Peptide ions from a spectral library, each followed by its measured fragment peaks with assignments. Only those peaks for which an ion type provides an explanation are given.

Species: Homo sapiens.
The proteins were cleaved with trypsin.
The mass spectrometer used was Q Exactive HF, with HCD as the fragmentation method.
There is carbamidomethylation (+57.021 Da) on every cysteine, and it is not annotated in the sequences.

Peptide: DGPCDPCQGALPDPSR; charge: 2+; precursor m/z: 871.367
101.071[182] "immonium Q"
127.087[260] "internal-GP-CO"
155.082[216] "internal-GP"
175.119[1269] "y1"
230.096[338] "internal-PC-CO"
252.098[383] "b3-H2O"
258.091[1083] "internal-PC"
270.109[407] "b3"
341.192[321] "y3-H2O"
342.177[259] "y3-NH3"
359.204[9999] "y3"
373.118[3205] "internal-PCD"
386.150[424] "internal-PCQ"
430.140[1042] "b4"
545.166[379] "b5"
571.284[4182] "y5"
599.289[437] "y11++"
627.292[204] "internal-PCQGAL"
684.367[915] "y6"
755.411[365] "y7"
785.342[333] "y14++"
802.254[210] "b7"
812.429[2215] "y8"
940.482[801] "y9"
1100.516[687] "y10"
1197.568[5712] "y11"
1312.586[866] "y12"
Confidence: very high, 99%